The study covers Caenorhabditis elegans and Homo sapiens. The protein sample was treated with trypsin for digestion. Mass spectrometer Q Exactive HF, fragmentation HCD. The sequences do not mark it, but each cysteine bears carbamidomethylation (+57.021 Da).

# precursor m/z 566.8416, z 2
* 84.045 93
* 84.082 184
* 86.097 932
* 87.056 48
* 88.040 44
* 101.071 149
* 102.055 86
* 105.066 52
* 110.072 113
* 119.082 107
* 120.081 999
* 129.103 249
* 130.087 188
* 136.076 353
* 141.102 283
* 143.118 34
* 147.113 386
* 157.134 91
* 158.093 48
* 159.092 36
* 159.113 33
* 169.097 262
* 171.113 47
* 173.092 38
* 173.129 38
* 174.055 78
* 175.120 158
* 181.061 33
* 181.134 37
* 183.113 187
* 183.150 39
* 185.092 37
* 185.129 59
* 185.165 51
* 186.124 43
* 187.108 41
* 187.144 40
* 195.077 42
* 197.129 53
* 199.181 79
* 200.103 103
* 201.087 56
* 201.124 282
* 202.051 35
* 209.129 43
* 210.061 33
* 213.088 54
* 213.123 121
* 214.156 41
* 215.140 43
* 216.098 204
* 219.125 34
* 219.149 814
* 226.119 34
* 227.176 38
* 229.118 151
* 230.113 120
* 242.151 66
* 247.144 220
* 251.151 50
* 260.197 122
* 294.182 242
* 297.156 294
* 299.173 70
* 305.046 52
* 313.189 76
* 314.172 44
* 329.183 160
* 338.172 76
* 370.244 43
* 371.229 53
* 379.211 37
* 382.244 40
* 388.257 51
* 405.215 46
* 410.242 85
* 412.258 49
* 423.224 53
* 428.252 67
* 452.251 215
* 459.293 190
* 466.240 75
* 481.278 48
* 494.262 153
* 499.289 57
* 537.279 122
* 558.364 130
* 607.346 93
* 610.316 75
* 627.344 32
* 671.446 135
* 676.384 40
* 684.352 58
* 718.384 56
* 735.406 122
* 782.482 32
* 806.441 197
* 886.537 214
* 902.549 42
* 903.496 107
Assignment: FVSQLVAQIK 99%
Mods: none; Molecular formula: C53H89N13O14; Calculated monoisotopic mass: 1131.6652 Da; Intensity explained: 46%; Backbone bonds with an ion: 7 of 9; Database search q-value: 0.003
Annotated peaks:
- 84.05: imm(Q-17)
- 84.08: imm(K-17)
- 86.10: imm(L/I)
- 101.07: imm(Q)
- 120.08: imm(F)
- 129.10: y1-18
- 130.09: y1-17
- 147.11: y1
- 219.15: a2
- 247.14: b2
- 260.20: y2
- 299.17: int. VAQ
- 313.19: int. AQI
- 329.18: int. SQL
- 370.24: y3-18
- 371.23: y3-17
- 388.26: y3
- 412.26: int. QLVA
- 428.25: int. VSQL
- 459.29: y4
- 558.36: y5
- 671.45: y6
- 782.48: y7-17
- 886.54: y8
Looks chimeric with: LDPAQIAEFK, 2+, precursor 566.31. Ions: b2 229.12, y2 294.18, y3 423.22, y4 494.26, y5 607.35, y6 735.41, y7 806.44, y8 903.50